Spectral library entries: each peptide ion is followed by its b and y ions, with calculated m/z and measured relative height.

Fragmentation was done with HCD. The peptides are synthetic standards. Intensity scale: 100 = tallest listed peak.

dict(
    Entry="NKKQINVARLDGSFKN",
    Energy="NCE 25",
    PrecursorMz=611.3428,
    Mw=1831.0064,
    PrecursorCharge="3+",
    mz=[133.06, 610.82, 712.90, 731.39, 786.44, 795.44, 850.48],
    relInt=[33, 67, 17, 33, 100, 67, 50],
    ann=["y(1)", "y(11)^2+", "b(13)^2+", "y(13)^2+", "b(14)^2+", "y(14)^2+", "b(15)^2+"]
)

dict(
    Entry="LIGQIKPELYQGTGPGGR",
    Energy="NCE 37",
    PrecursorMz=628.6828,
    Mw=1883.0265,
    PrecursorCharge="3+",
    mz=[175.12, 193.61, 227.18, 386.21, 412.26, 443.24, 525.34, 544.28, 601.31, 616.31, 680.35, 729.36, 829.44, 879.53, 892.43, 992.61, 1005.51, 1134.55, 1231.61, 1359.70],
    relInt=[19, 10, 28, 26, 15, 31, 5, 13, 83, 9, 14, 29, 12, 8, 21, 12, 14, 8, 100, 7],
    ann=["y(1)", "y(4)^2+", "b(2)", "y(4)", "b(4)", "y(5)", "b(5)", "y(6)", "y(7)", "y(12)^2+", "y(13)^2+", "y(8)", "y(16)^2+", "b(8)", "y(9)", "b(9)", "y(10)", "y(11)", "y(12)", "y(13)"]
)

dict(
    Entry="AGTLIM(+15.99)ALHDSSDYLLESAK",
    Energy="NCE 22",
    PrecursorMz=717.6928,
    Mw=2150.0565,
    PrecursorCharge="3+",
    mz=[129.07, 147.11, 230.11, 305.18, 343.20, 412.23, 434.22, 456.28, 547.31, 563.78, 603.32, 607.30, 660.39, 664.81, 674.35, 682.82, 739.36, 746.34, 774.88, 787.44, 802.88, 823.46, 848.40, 859.43, 904.94, 923.95, 938.48, 961.48, 1012.01, 1025.52, 1040.52, 1227.57, 1328.62],
    relInt=[1, 1, 14, 7, 13, 1, 8, 5, 19, 5, 3, 2, 14, 18, 2, 12, 8, 11, 9, 3, 6, 8, 60, 4, 100, 5, 8, 35, 11, 7, 7, 3, 2],
    ann=["b(2)", "y(1)", "b(3)", "y(3)", "b(4)", "y(7)^2+", "y(4)", "b(5)", "y(5)", "b(11)^2+", "b(6)", "b(12)^2+", "y(6)", "b(13)^2+", "b(7)", "y(12)^2+", "y(13)^2+", "b(14)^2+", "y(14)^2+", "b(8)", "b(15)^2+", "y(7)", "y(15)^2+", "b(16)^2+", "y(16)^2+", "b(17)^2+", "y(8)", "y(17)^2+", "y(18)^2+", "y(9)", "y(19)^2+", "y(11)", "b(13)"]
)

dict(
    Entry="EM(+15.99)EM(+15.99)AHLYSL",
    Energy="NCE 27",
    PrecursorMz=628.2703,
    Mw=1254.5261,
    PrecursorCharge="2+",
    mz=[110.07, 132.10, 219.13, 277.09, 382.20, 406.13, 437.68, 490.23, 519.21, 562.72, 563.75, 632.34, 703.38, 761.26, 850.41, 874.34, 979.46, 1037.41, 1124.44],
    relInt=[2, 39, 100, 15, 7, 4, 9, 5, 9, 5, 3, 9, 15, 10, 15, 19, 40, 22, 5],
    ann=["immonium H", "y(1)", "y(2)", "b(2)", "y(3)", "b(3)", "b(7)^2+", "y(8)^2+", "b(8)^2+", "b(9)^2+", "y(9)^2+", "y(5)", "y(6)", "b(6)", "y(7)", "b(7)", "y(8)", "b(8)", "b(9)"]
)

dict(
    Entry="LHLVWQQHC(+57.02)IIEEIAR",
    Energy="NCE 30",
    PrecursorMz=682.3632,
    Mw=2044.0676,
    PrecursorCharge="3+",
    mz=[175.12, 246.16, 251.15, 359.24, 364.23, 463.30, 488.28, 521.78, 570.80, 601.80, 617.33, 634.82, 649.38, 658.34, 698.85, 730.41, 777.44, 791.89, 841.43, 843.49, 897.97, 905.50, 966.50, 1003.52, 1140.58, 1268.64, 1396.70],
    relInt=[10, 2, 81, 2, 30, 7, 7, 3, 12, 8, 10, 2, 2, 6, 7, 18, 3, 43, 53, 14, 100, 2, 6, 28, 15, 10, 3],
    ann=["y(1)", "y(2)", "b(2)", "y(3)", "b(3)", "b(4)", "y(4)", "b(8)^2+", "y(9)^2+", "b(9)^2+", "y(5)", "y(10)^2+", "b(5)", "b(10)^2+", "y(11)^2+", "y(6)", "b(6)", "y(12)^2+", "y(13)^2+", "y(7)", "y(14)^2+", "b(7)", "y(15)^2+", "y(8)", "y(9)", "y(10)", "y(11)"]
)

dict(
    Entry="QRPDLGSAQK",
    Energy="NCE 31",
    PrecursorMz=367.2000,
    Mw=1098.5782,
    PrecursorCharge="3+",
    mz=[147.11, 217.12, 249.13, 275.17, 285.17, 346.21, 359.69, 382.22, 433.24, 486.27, 490.26, 497.25, 603.35, 610.33, 667.35, 718.37, 754.38, 825.42],
    relInt=[22, 7, 10, 12, 14, 22, 3, 2, 22, 3, 46, 100, 4, 3, 5, 7, 1, 2],
    ann=["y(1)", "y(4)^2+", "b(4)^2+", "y(2)", "b(2)", "y(3)", "y(7)^2+", "b(3)", "y(4)", "y(9)^2+", "y(5)", "b(4)", "y(6)", "b(5)", "b(6)", "y(7)", "b(7)", "b(8)"]
)

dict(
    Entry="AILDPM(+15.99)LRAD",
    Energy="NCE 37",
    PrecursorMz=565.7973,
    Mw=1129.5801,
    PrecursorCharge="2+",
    mz=[134.04, 185.13, 298.21, 359.68, 361.18, 413.24, 417.19, 474.27, 621.30, 718.36, 833.38, 946.47],
    relInt=[1, 72, 4, 68, 8, 3, 1, 11, 10, 100, 15, 15],
    ann=["y(1)", "b(2)", "b(3)", "y(6)^2+", "y(3)", "b(4)", "y(7)^2+", "y(4)", "y(5)", "y(6)", "y(7)", "y(8)"]
)

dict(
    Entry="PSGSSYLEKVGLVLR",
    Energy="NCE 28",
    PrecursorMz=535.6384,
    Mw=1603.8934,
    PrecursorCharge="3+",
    mz=[175.12, 185.09, 288.20, 328.73, 329.15, 387.27, 392.77, 457.30, 500.36, 513.84, 524.77, 553.28, 557.38, 579.24, 595.37, 638.88, 656.45, 682.40, 692.33, 710.91, 754.43, 784.54, 821.37, 913.58, 949.46, 1026.67],
    relInt=[4, 9, 2, 2, 2, 3, 6, 3, 3, 3, 11, 1, 34, 5, 3, 5, 24, 4, 4, 48, 100, 8, 9, 7, 3, 2],
    ann=["y(1)", "b(2)", "y(2)", "y(6)^2+", "b(4)", "y(3)", "y(7)^2+", "y(8)^2+", "y(4)", "y(9)^2+", "b(10)^2+", "b(11)^2+", "y(5)", "b(6)", "y(10)^2+", "y(11)^2+", "y(6)", "y(12)^2+", "b(7)", "y(13)^2+", "y(14)^2+", "y(7)", "b(8)", "y(8)", "b(9)", "y(9)"]
)

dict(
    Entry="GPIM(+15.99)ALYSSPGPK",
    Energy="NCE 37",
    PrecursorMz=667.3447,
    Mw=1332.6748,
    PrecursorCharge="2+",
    mz=[147.11, 155.08, 244.17, 268.17, 301.19, 398.24, 415.20, 485.27, 486.24, 572.30, 735.37, 848.45, 919.49, 1066.52, 1179.61],
    relInt=[3, 61, 21, 21, 13, 100, 8, 18, 3, 23, 37, 24, 31, 10, 3],
    ann=["y(1)", "b(2)", "y(2)", "b(3)", "y(3)", "y(4)", "b(4)", "y(5)", "b(5)", "y(6)", "y(7)", "y(8)", "y(9)", "y(10)", "y(11)"]
)